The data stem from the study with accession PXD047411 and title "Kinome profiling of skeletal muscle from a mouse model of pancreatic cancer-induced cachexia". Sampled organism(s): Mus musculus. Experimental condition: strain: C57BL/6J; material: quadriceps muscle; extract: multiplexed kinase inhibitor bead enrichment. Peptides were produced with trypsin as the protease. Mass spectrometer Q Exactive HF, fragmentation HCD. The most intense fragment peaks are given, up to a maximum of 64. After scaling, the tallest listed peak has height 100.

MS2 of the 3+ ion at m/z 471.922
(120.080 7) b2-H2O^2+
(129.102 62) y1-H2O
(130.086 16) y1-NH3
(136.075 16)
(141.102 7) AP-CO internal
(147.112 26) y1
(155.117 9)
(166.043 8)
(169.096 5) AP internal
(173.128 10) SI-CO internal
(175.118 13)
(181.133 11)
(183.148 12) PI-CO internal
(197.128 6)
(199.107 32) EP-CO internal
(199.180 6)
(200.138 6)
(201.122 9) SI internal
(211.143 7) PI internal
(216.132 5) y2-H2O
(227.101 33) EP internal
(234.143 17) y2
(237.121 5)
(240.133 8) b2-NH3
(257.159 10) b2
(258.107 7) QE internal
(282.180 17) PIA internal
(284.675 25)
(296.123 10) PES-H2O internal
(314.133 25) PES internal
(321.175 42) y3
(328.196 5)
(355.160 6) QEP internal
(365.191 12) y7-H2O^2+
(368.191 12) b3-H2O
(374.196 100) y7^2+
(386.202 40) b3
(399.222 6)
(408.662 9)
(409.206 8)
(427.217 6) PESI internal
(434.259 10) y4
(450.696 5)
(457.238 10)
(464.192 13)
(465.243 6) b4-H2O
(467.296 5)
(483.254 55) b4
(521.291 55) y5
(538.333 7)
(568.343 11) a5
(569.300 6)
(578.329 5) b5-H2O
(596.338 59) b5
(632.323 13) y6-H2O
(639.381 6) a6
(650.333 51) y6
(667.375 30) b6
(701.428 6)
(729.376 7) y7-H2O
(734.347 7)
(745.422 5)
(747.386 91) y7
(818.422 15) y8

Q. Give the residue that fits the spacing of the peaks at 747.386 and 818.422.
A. For a gap of 71.036, the match is alanine (A), with residue mass 71.037.

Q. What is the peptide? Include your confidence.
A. KQEPIAPESISSK [0.99]